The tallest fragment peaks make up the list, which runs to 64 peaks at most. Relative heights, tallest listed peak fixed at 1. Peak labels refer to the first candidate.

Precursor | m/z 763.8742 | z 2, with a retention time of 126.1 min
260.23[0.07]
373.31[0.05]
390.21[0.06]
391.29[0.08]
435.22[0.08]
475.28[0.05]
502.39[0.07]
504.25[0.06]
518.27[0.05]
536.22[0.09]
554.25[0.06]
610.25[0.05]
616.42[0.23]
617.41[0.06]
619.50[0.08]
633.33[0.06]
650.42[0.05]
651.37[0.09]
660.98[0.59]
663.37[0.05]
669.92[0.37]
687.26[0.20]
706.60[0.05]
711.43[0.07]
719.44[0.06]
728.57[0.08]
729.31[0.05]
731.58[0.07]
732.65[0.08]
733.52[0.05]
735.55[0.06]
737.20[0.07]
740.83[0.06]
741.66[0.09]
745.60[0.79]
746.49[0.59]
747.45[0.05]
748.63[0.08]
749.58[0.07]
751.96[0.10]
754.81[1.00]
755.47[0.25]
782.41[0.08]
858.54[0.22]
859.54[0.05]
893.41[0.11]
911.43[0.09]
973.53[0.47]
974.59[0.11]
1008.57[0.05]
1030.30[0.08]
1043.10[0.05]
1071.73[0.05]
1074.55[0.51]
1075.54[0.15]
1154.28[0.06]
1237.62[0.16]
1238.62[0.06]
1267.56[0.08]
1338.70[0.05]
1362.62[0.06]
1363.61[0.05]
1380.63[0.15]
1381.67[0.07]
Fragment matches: 260.23 (y2); 373.31 (y3); 435.22 (b4-H2O); 502.39 (y4); 536.22 (b5-H2O); 554.25 (b5); 616.42 (y5); 617.41 (y5 iso1); 619.50 (y10 2+); 651.37 (b6-H2O); 660.98 (y11-H2O 2+); 669.92 (y11 2+); 735.55 (y12 2+); 745.60 (y6); 754.81 (parent-H2O 2+); 782.41 (b7); 858.54 (y7); 859.54 (y7 iso1); 893.41 (b8-H2O); 911.43 (b8); 973.53 (y8); 974.59 (y8 iso1); 1074.55 (y9); 1075.54 (y9 iso1); 1237.62 (y10); 1238.62 (y10 iso1); 1267.56 (b11); 1338.70 (y11); 1362.62 (b12-H2O); 1380.63 (b12); 1381.67 (b12 iso1)
What it could be: {"GMTYTDLENELLK": "99%"}
Modified residues: none; Calculated monoisotopic mass: 1525.7334 Da; Matched intensity: 68%; Measured neutral mass: 1525.734 Da

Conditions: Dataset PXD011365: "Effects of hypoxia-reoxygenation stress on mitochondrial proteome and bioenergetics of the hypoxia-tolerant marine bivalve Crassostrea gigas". The origin of the sample is Magallana gigas. Experimental condition: material: gill mitochondria; extract: phosphoprotein-enriched mitochondrial proteins. Enzyme: trypsin. Fragmentation = CID. Fragment m/z values are accurate only to about 0.5.